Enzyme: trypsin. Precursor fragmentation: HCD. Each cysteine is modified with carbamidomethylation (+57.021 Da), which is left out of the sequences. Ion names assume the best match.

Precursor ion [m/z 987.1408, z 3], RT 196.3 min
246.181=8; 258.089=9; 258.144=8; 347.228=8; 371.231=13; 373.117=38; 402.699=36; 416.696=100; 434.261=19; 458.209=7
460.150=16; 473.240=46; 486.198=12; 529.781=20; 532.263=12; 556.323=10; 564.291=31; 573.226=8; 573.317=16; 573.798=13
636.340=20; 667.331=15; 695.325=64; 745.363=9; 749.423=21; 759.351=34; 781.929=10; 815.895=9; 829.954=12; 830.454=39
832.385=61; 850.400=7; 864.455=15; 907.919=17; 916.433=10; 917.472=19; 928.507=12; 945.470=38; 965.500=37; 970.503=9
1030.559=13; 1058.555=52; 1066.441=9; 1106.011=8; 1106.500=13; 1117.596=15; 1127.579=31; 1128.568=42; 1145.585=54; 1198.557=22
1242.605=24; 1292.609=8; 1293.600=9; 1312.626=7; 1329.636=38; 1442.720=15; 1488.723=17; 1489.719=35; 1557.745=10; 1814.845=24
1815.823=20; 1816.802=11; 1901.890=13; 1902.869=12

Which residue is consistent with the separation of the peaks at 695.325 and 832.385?
That is a gap of 137.060, so it matches histidine (H) (residue mass 137.059).

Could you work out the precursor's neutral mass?
Computed: 2958.401 Da. Method: (m/z − 1.00728) × 3.

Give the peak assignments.
y_2 +VK = 246.181; y_3 +T = 347.228; y_4 +S = 434.261; y_6 +AM = 636.340; y_7 +L = 749.423; y_8 +D = 864.455; y_9 +T = 965.500; y_10 +Y = 1128.568; y_11 +N = 1242.605; y_12 +S = 1329.636; y_13 +L = 1442.720; y_14 +D = 1557.745; y_16 +PC = 1814.845; y_16 2+ = 907.919; b_4 = 532.263; b_5 +Y = 695.325; b_6 +H = 832.385; b_6 2+ = 416.696; b_7 +I = 945.470; b_7 2+ = 473.240; b_8 +L = 1058.555; b_8 2+ = 529.781; b_9 +S = 1145.585; b_12 2+ +PCD = 759.351; b_13 2+ +L = 815.895; b_15 2+ +SN = 916.433; b_18 2+ +YTD = 1106.011; b_9-H2O = 1127.579; b_9-H2O 2+ = 564.291; b_14-H2O 2+ = 850.400; a_5 = 667.331; a_7 = 917.472; a_8 = 1030.559; a_9 = 1117.596; internal PC = 258.089; internal PCD = 373.117; internal LSPC = 458.209; internal SPCD = 460.150

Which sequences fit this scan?
1. RNFNYHILSPCDLSNYTDLAMSTVK (high, 99%)

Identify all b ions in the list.
b4, b5, b6, b7, b8, b9, b12, b13, b15 and b18.

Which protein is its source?
Cleavage and polyadenylation specificity factor subunit 3 (CPSF3, Q9UKF6), residues 488 to 512.

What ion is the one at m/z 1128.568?
The ion y_10 gives the peak at m/z 1128.568; it corresponds to the last 10 residues (YTDLAMSTVK), charge 1+.

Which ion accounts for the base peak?
m/z: 416.696 | Ion: b_6 2+ | Description: the first 6 residues (RNFNYH), charge 2+